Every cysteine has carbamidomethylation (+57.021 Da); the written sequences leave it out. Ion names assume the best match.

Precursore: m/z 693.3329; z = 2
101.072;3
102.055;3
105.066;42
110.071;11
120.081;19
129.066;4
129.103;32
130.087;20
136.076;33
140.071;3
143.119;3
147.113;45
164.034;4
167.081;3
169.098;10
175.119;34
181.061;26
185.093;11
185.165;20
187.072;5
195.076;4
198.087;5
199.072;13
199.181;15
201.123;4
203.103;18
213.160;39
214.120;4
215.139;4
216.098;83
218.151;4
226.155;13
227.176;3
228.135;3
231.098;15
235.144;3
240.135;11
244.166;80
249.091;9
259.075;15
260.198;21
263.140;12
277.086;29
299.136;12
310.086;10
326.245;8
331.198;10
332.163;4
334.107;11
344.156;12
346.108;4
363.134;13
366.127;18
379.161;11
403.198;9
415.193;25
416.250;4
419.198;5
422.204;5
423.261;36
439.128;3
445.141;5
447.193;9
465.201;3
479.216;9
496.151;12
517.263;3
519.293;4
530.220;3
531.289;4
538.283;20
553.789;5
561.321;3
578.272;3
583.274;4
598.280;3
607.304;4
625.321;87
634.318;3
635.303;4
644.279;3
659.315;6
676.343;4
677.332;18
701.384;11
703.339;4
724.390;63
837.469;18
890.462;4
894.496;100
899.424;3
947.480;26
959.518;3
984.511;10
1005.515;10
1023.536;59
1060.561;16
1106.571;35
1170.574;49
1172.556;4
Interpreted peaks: 894.496 is y8; 625.321 is y5; 216.098 is b2; 724.390 is y6; 1023.536 is y9; 1170.574 is y10; 147.113 is y1; 213.160 is int(LV); 423.261 is y3; 1106.571 is y10-CH4SO; 136.076 is imm. Y; 129.103 is y1-H2O; 277.086 is int(M[+15.9949]E); 260.198 is y2; 185.165 is int(LV-CO); 130.087 is y1-NH3; 538.283 is y4; 837.469 is y7; 259.075 is int(M[+15.9949]E-H2O); 363.134 is b3; 199.072 is b2-NH3; 299.136 is b3-CH4SO; 334.107 is int(M[+15.9949]EG); 249.091 is int(M[+15.9949]E-CO); 479.216 is int(SDYL); 447.193 is int(M[+15.9949]EGL); 198.087 is b2-H2O; 187.072 is int(EG); 346.108 is b3-NH3; 607.304 is y5-H2O; 644.279 is b6-H2O; 465.201 is int(VSDY); 102.055 is imm. E; 101.072 is imm. Q
First choice: SQM[+15.9949]EGLVSDYLK
Confidence: almost certain
Formula: C59H96N14O22S
Precursor mass error: -2.3 ppm
Matched intensity: 58%
Bonds covered: 10 of 11
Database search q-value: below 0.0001
Protein's organism: Verticillium dahliae
Residues the ladder does not order: S1-Q2

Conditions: Sample species: Verticillium dahliae JR2. Conditions of this sample: strain: JR2; material: mycelium; medium: potato dextrose medium; time: 72 h growth; extract: GFP-Trap affinity pull-down. Enzymatic digestion was performed using trypsin. Measured on Q Exactive HF. The software merged each recognised isotope cluster into one peak at charge 1.